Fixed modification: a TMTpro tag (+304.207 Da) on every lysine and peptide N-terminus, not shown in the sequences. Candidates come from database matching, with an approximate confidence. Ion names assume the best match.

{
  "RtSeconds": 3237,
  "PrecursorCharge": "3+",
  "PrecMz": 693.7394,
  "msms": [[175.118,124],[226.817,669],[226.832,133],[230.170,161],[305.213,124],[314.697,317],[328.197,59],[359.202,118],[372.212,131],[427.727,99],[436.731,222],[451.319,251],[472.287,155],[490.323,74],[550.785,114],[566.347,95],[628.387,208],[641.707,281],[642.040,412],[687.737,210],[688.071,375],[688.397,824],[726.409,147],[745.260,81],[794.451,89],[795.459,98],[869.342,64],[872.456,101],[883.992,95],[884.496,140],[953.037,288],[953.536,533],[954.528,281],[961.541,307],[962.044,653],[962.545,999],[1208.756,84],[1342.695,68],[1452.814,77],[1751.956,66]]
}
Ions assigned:
175.118  y1
359.202  y3
472.287  y4
628.387  y5
314.697  y5 2+
372.212  y6 2+
872.456  y7
436.731  y7 2+
550.785  y9 2+
1342.695  y11
490.323  b3 2+
726.409  b7 2+
427.727  y7-H2O 2+
795.459  b8-H2O 2+
687.737  precursor-H2O 3+
305.213  intact tag
688.071  precursor-H2O 3+ iso1
Peptide matches:
1. KIEIDEDRLPSR, secure
Modifications: only the fixed ones | Chemical formula: C78[13C]14H157N21[15N]4O28 | Theoretical neutral mass: 2078.1981 Da | Error: -0.8 ppm | Bond coverage: 8 of 11 | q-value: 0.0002 | Order taken from the database: I2-E3, I4-D5, P10-S11

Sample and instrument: The enzyme used for digestion was trypsin. Acquired on Orbitrap Fusion Lumos.